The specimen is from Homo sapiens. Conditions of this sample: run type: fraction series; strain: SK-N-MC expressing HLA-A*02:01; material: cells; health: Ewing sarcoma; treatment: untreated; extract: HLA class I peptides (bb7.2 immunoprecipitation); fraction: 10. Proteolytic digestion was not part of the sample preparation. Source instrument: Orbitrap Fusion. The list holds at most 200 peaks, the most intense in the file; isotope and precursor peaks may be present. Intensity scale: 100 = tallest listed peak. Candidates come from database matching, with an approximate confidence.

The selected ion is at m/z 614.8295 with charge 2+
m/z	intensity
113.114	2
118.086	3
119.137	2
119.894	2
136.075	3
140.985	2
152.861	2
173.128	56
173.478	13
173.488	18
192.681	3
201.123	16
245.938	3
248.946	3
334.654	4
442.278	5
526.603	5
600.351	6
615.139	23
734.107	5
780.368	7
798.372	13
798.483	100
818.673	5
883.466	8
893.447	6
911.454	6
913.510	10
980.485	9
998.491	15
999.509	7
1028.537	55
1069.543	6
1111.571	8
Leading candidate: SLDDPNRISLV
Confidence in the match: 0.99
Formula: C52H89N15O19 | Mass error: -1.2 ppm | Matched intensity: 73% | Bond coverage: 7 of 10 | Observed mass: 1227.644 Da
Assignments: 118.086 y1, 798.483 y7, 913.510 y8, 1028.537 y9, 201.123 b2, 798.372 b7, 911.454 b8, 998.491 b9, 1111.571 b10, 780.368 b7-H2O, 893.447 b8-H2O, 980.485 b9-H2O, 173.128 a2, 883.466 a8